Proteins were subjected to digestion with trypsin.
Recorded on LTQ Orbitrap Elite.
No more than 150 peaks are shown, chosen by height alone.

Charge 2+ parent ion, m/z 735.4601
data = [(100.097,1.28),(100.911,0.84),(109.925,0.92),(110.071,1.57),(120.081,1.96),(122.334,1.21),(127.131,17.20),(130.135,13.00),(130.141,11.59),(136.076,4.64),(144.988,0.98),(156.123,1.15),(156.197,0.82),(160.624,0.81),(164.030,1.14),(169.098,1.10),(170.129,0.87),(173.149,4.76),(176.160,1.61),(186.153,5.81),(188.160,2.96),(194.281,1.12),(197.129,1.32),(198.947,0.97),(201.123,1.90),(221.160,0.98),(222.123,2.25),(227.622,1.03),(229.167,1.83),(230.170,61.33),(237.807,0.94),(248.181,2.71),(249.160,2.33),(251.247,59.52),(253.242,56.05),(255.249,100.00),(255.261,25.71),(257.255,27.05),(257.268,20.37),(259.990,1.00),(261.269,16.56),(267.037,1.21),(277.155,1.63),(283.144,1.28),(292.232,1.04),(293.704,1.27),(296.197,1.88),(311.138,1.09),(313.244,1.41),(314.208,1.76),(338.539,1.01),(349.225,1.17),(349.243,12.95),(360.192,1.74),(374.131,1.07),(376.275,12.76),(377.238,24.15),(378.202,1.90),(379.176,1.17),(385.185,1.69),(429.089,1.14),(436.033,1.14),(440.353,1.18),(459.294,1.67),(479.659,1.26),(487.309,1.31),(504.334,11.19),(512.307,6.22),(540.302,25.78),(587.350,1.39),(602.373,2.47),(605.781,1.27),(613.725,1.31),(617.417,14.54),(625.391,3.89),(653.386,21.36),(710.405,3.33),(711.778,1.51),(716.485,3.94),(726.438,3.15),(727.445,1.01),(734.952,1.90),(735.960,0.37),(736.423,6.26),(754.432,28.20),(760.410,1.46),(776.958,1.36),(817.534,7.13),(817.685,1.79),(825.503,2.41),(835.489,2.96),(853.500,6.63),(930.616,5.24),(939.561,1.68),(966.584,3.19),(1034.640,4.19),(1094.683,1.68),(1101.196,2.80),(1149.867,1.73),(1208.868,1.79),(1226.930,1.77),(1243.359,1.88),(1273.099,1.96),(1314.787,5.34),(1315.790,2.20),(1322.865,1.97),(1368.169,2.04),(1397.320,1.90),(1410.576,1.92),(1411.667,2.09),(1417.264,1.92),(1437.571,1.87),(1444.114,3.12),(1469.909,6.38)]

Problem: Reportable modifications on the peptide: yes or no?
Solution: Yes, a TMT 6/10/11-plex tag on the N-terminus and a TMT 6/10/11-plex tag on K8.

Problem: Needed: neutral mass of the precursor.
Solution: Neutral mass = 2 × (m/z − 1.00728) = 1468.906 Da.

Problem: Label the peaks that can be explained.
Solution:
120.081,F immonium
127.131,reporter ion
130.135,reporter ion
130.141,reporter ion
136.076,Y immonium
230.170,whole tag
296.197,internal LTV-H2O
314.208,internal LTV
349.243,a1
360.192,internal YLT-H2O
376.275,y1
377.238,b1
378.202,internal YLT
487.309,y2-NH3
504.334,y2
512.307,a2
540.302,b2
617.417,y3
625.391,a3
653.386,b3
716.485,y4
726.438,a4
727.445,a4 M+1
754.432,b4
817.534,y5
825.503,a5
835.489,b5-H2O
853.500,b5
930.616,y6
966.584,b6
1469.909,precursor

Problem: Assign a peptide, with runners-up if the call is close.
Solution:
  [TMT6plex]-FYLTVLQK[TMT6plex] (99%)